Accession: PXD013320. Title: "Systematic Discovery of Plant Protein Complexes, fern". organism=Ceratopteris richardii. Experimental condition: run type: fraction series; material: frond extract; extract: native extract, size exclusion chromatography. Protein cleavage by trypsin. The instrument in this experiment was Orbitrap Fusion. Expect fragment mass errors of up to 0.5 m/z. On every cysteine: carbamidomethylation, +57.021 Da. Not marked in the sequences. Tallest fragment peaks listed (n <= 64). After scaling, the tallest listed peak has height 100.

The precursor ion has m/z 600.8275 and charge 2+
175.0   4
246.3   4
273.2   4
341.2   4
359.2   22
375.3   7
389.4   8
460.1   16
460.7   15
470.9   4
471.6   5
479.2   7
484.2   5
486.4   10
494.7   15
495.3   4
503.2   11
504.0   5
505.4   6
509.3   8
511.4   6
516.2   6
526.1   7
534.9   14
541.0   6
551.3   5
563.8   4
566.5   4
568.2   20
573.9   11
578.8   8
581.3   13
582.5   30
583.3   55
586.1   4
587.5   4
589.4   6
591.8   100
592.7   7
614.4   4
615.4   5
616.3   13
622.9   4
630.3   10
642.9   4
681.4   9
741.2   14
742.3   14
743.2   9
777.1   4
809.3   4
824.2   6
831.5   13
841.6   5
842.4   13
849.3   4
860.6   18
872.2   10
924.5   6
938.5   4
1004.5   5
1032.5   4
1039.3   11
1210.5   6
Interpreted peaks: y3 at 359.2, y4 at 460.1, y6 at 630.3, y8 at 860.6, y9 2+ at 494.7, y10 2+ at 551.3, b7 at 741.2, b8 at 842.4, precursor-H2O 2+ at 591.8
Candidate sequences:
1. VLQTEAVTPDK, high, 99%
Mods: none | Error: +0.6 ppm | Bonds covered: 6 of 10 | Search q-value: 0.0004 | From protein: Uncharacterized protein (KP509_07G019100, A0A8T2UCG8) | Protein positions: 4553-4563 | Protein's organism: Ceratopteris richardii | Observed mass: 1199.640 Da | Order not fixed by the main ion series: T4-E5, A6-V7, P9-K11